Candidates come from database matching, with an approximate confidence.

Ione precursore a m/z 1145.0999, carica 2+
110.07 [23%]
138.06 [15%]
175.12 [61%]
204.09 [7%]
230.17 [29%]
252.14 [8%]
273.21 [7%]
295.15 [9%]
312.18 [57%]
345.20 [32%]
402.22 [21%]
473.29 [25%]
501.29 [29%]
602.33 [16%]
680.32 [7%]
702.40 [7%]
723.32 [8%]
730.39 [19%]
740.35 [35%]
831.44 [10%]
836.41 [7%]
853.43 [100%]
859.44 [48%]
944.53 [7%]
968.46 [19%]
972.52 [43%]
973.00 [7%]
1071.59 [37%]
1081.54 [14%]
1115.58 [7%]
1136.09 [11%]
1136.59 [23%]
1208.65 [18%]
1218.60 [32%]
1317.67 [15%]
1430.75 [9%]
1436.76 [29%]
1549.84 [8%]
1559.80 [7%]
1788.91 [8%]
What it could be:
- [TMT6plex]-DGVTQELVHLDLPAMEHR - 0.99
Modified residues: a TMT 6/10/11-plex tag on the N-terminus | Formula: C96[13C]4H162N27[15N]O31S | Calculated monoisotopic mass: 2288.1786 Da | Precursor mass error: +2.9 ppm | Explained intensity: 94% | Source protein: Alpha-1-B glycoprotein (A1BG, A0A8I3MIF9) | Location: 154-171 | Measured neutral mass: 2288.185 Da | Residues the ladder does not order: P13-E16
Ions assigned:
ion	m/z
immonium H	110.07
y1	175.12
tag ion	230.17
y2-NH3	295.15
y2	312.18
b1	345.20
b2	402.22
a3	473.29
b3	501.29
b4	602.33
a5	702.40
y6-NH3	723.32
b5	730.39
y6	740.35
a6	831.44
y7-NH3	836.41
y7	853.43
b6	859.44
a7	944.53
y8	968.46
b7	972.52
y17 2+	973.00
b8	1071.59
y9	1081.54
p-H2O 2+	1136.09
p-NH3 2+	1136.59
b9	1208.65
y10	1218.60
y11	1317.67
y12	1430.75
b11	1436.76
b12	1549.84
y13	1559.80
y15	1788.91

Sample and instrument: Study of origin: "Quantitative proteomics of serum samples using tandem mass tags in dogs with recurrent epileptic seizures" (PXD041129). The sample was obtained from Canis lupus. Recorded for this sample: material: serum. Digestion was done with trypsin. The experiment used Q Exactive as its mass spectrometer.